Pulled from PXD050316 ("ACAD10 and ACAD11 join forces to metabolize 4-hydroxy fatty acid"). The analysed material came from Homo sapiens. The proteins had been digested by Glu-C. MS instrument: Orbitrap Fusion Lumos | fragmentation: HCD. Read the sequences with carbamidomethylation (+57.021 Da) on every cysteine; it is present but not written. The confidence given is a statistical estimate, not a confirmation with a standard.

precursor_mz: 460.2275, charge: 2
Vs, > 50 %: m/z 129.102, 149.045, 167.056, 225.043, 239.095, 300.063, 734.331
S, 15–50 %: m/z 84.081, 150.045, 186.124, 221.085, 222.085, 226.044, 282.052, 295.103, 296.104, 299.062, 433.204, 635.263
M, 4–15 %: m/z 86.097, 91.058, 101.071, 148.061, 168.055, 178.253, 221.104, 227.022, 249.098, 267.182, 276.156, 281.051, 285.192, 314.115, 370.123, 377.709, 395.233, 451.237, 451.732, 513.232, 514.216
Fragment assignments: 84.081 (imm(K-NH3)) | 148.061 (y1) | 186.124 (b2) | 267.182 (b3-H2O) | 285.192 (b3) | 433.204 (y3) | 635.263 (y5) | 734.331 (y6)
Sequences that fit:
1) GKVSDERE	near certain
Chemical formula: C36H62N12O16
Precursor error: -0.2 ppm
Explained intensity: 18%
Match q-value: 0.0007
Protein's organism: Homo sapiens
Precursor neutral mass: 918.440 Da
Order not shown by the fragments: G1-K2, S4-D5, E6-R7